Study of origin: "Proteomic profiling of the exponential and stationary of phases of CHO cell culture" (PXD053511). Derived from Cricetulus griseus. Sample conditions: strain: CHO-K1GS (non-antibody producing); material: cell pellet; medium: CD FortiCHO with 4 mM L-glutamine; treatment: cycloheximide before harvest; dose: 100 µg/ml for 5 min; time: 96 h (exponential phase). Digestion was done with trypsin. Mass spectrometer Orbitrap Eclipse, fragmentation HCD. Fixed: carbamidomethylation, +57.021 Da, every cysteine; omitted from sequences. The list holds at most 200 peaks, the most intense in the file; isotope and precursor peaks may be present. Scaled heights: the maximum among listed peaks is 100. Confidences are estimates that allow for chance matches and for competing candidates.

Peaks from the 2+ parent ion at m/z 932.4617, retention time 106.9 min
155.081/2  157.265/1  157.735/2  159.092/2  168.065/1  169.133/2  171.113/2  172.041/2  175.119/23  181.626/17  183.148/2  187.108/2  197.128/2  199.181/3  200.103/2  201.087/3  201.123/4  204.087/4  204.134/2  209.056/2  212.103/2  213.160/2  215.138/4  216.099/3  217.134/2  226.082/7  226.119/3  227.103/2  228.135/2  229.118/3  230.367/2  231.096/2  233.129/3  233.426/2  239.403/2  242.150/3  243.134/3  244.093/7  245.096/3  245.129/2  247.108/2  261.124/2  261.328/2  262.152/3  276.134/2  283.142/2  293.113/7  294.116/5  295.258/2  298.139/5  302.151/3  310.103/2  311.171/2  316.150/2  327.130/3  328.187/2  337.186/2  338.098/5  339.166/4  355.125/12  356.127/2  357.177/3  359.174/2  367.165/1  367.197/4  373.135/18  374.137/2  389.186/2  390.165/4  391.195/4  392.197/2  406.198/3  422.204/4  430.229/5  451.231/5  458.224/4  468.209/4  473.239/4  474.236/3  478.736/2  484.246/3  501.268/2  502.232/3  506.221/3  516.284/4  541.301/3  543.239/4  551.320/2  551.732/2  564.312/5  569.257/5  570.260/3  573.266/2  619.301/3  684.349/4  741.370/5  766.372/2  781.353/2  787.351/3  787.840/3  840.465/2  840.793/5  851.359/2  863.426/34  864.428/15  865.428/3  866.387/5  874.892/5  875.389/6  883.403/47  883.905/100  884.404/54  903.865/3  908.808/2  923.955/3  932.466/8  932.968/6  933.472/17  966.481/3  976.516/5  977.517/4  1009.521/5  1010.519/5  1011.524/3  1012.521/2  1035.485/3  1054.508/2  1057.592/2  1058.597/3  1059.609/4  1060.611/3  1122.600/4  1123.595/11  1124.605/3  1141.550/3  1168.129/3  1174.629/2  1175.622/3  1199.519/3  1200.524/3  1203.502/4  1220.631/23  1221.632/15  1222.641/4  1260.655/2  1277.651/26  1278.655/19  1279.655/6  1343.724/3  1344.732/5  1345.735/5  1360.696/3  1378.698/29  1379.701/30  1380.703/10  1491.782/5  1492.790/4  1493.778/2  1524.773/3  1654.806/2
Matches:
1) ENEITGPFLPFLDESR, 99%
PTMs: none
Calculated mass: 1862.9050 Da
Matched intensity: 40%
Bond coverage: 13 of 15
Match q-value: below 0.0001
Stretches of unproven order: E1-N2, P7-F8
Fragment annotation:
| m/z | ion |
|---|---|
| 175.119 | y1 |
| 216.099 | a2 |
| 226.082 | b2-18 |
| 244.093 | b2 |
| 245.096 | b2 M+1 |
| 262.152 | y2 |
| 302.151 | int GPF |
| 339.166 | int NEI-18 |
| 355.125 | b3-18 |
| 356.127 | b3-18 M+1 |
| 357.177 | int NEI |
| 373.135 | b3 |
| 374.137 | b3 M+1 |
| 391.195 | y3 |
| 392.197 | y3 M+1 |
| 458.224 | int NEIT |
| 468.209 | b4-18 |
| 473.239 | int PFLD |
| 506.221 | y4 |
| 569.257 | b5-18 |
| 570.260 | b5-18 M+1 |
| 619.301 | y5 |
| 766.372 | y6 |
| 863.426 | y7 |
| 864.428 | y7 M+1 |
| 865.428 | y7 M+2 |
| 923.955 | parent-17^2+ |
| 932.466 | parent^2+ |
| 932.968 | parent^2+ M+1 |
| 976.516 | y8 |
| 977.517 | y8 M+1 |
| 1220.631 | y10 |
| 1221.632 | y10 M+1 |
| 1222.641 | y10 M+2 |
| 1277.651 | y11 |
| 1278.655 | y11 M+1 |
| 1279.655 | y11 M+2 |
| 1360.696 | y12-18 |
| 1378.698 | y12 |
| 1379.701 | y12 M+1 |
| 1380.703 | y12 M+2 |
| 1491.782 | y13 |
| 1492.790 | y13 M+1 |